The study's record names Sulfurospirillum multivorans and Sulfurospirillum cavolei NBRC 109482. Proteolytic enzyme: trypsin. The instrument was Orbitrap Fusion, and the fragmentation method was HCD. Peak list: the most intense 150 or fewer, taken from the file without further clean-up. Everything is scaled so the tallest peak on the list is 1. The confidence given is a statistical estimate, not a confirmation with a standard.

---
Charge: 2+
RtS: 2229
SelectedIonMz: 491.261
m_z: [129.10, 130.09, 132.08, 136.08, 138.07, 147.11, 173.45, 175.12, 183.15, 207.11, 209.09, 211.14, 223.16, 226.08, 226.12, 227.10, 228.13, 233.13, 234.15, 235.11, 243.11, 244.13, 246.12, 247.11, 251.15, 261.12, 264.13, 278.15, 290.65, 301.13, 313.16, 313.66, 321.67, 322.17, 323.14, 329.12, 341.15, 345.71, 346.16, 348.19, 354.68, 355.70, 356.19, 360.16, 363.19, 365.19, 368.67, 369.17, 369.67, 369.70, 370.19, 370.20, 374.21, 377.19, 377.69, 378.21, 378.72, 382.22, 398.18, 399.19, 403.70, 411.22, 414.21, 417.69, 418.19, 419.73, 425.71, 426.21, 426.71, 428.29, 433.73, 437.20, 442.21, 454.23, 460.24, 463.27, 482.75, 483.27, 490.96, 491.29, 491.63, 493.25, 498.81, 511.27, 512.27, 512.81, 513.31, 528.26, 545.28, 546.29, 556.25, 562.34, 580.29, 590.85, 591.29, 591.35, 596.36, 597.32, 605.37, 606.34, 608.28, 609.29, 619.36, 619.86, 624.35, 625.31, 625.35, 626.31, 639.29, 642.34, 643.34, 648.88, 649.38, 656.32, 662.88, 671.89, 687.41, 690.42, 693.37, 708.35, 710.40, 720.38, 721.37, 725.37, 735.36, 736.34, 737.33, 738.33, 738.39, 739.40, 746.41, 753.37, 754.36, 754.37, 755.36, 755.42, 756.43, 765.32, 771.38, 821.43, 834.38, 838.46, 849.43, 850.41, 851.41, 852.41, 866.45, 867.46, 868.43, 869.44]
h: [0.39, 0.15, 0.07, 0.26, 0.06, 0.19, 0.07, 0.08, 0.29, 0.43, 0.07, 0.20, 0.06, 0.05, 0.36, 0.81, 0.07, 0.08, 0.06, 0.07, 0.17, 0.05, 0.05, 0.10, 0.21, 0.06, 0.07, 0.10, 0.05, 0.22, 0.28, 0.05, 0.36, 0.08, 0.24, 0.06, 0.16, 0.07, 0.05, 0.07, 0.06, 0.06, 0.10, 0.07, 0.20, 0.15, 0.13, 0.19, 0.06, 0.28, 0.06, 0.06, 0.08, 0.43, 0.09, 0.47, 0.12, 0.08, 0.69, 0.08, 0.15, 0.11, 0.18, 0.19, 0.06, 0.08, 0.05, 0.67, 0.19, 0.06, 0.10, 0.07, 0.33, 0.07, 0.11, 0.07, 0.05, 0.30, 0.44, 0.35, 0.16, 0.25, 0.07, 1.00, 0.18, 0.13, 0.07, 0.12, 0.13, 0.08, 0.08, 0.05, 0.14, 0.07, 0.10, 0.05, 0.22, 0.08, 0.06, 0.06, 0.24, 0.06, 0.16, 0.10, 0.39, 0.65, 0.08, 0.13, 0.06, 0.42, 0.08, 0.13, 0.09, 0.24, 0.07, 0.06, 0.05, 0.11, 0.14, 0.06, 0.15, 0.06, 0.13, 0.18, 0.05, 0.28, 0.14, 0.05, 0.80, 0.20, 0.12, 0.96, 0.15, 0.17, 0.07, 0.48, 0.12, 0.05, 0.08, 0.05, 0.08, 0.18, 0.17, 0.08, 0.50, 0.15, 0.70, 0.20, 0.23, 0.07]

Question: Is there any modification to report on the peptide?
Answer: No, nothing to report.

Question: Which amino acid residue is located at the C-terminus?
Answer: P = proline.

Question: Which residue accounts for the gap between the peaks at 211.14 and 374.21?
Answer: Subtraction gives 163.07, which matches the residue mass of tyrosine (Y) (163.06).

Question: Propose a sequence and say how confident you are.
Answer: LPYHLNQP
P(correct): 99%

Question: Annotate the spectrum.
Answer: Y immonium 136.08, a2 183.15, b2 211.14, y2-H2O 226.12, y2-NH3 227.10, y2 244.13, y3-NH3 341.15, b3-H2O 356.19, int HLN 365.19, b6^2 369.70, b6^2 M+1 370.20, b3 374.21, int PYH 398.18, int PYH M+1 399.19, int YHL 414.21, y7-NH3^2 426.21, y7-NH3^2 M+1 426.71, b7^2 433.73, y4-NH3 454.23, parent-NH3^2 482.75, a4 483.27, b4-H2O 493.25, b4 511.27, b4 M+1 512.27, int YHLN 528.26, y5-NH3 591.29, a5 596.36, b5-H2O 606.34, b5 624.35, int PYHLN 625.31, b5 M+1 625.35, int PYHLN M+1 626.31, a6 710.40, b6-H2O 720.38, b6-NH3 721.37, b6 738.39, b6 M+1 739.40, int PYHLNQ 753.37, y6-NH3 754.36, int PYHLNQ M+1 754.37, y6-NH3 M+1 755.36, y6 771.38, a7 838.46, b7-NH3 849.43, y7-NH3 851.41, y7-NH3 M+1 852.41, b7 866.45, b7 M+1 867.46, y7 868.43, y7 M+1 869.44

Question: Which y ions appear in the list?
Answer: y2, y6 and y7.

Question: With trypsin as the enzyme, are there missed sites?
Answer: No, none.